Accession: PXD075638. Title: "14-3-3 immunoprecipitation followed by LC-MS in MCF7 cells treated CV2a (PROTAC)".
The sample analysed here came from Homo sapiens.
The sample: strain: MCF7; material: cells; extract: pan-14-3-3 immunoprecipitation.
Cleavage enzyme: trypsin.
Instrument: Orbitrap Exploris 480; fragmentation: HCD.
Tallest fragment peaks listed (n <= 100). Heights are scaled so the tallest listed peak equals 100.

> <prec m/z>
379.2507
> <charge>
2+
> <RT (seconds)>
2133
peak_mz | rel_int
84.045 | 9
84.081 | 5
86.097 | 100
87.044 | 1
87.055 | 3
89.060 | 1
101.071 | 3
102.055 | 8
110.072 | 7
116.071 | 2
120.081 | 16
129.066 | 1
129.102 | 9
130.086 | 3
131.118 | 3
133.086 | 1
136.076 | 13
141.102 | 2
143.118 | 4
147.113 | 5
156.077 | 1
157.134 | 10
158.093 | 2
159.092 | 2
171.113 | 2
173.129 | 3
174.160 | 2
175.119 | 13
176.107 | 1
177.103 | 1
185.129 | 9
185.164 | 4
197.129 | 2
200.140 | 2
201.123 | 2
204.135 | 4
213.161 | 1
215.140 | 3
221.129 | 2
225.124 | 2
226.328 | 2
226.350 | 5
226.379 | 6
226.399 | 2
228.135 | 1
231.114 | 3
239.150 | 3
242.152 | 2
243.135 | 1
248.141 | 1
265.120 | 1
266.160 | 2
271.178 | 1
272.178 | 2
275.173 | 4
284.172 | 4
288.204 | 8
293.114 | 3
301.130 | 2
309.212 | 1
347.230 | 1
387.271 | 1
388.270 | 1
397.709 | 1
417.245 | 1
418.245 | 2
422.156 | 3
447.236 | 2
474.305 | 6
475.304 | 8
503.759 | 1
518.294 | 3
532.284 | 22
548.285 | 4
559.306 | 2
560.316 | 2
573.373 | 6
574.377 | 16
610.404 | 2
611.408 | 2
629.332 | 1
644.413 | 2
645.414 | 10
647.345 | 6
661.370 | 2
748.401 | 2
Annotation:
mz,ion
175.12,y1
288.20,y2
387.27,y3
474.31,y4
573.37,y5
644.41,y6
185.13,b2
158.09,y1-NH3
271.18,y2-NH3
157.13,a2
86.10,L/I immonium
Candidates:
1. LAVSVLR - 99%
Formula: C34H64N10O9 | Mass error: +1.4 ppm | Intensity explained: 37% | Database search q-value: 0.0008 | Protein match: Protein furry homolog-like (FRYL, O94915) | Location: 705-711 | Taxon: Homo sapiens | Stretches of unproven order: none